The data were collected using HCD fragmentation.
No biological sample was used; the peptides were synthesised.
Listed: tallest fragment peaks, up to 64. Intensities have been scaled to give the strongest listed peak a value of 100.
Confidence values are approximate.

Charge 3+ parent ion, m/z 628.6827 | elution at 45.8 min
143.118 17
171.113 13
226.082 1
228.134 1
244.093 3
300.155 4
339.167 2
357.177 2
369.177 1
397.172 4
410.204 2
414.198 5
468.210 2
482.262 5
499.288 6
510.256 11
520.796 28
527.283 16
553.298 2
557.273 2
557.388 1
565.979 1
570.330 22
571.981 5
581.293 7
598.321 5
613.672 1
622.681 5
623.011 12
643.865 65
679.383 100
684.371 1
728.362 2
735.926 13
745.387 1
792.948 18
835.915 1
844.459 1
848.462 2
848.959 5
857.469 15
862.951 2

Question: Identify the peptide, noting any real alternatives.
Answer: GIENLAFVPSSPDILRR
Estimated confidence: near certain

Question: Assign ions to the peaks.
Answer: 143.118 a2, 171.113 b2, 226.082 internal EN-H2O, 228.134 internal NL, 244.093 internal EN, 300.155 b3, 339.167 internal IEN-H2O, 357.177 internal IEN, 369.177 internal PSSP, 397.172 b4-NH3, 414.198 b4, 499.288 a5, 510.256 b5-NH3, 520.796 y9 2+, 527.283 b5, 557.388 y4, 570.330 y10 2+, 571.981 y15 3+, 581.293 b6-NH3, 598.321 b6, 622.681 precursor-H2O 3+, 623.011 precursor-NH3 3+, 643.865 y11 2+, 679.383 y12 2+, 728.362 b7-NH3, 735.926 y13 2+, 745.387 b7, 792.948 y14 2+, 844.459 b8, 848.462 y15-H2O 2+, 848.959 y15-NH3 2+, 857.469 y15 2+